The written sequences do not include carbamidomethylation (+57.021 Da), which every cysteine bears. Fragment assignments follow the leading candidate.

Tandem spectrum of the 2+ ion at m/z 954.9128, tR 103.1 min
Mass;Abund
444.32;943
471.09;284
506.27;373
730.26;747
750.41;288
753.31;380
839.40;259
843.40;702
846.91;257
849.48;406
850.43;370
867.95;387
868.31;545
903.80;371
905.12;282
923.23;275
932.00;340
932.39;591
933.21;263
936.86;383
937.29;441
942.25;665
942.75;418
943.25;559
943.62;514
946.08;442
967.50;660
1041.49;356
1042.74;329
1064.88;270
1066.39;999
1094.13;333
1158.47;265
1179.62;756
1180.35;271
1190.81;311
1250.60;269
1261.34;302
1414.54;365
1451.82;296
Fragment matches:
753.31: y7
868.31: y8
967.50: y9
1066.39: y10
1179.62: y11
1250.60: y12
730.26: b7
843.40: b8
942.25: b9
1041.49: b10
1414.54: b14
471.09: b4-H2O
946.08: parent-H2O(2+)
Best match: (fo)-SDEEVAALVVDNGSGMCK, probability 0.35
Observed mass: 1907.811 Da

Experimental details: Sample organism: Prymnesium parvum. Conditions of this sample: strain: 12B1; material: lyophilized cell pellet; extract: tryptic peptides (urea/SDS lysate). Proteolysis was carried out with trypsin. Instrument: Orbitrap Fusion (fragmentation by CID). Fragment m/z values are accurate only to about 0.5.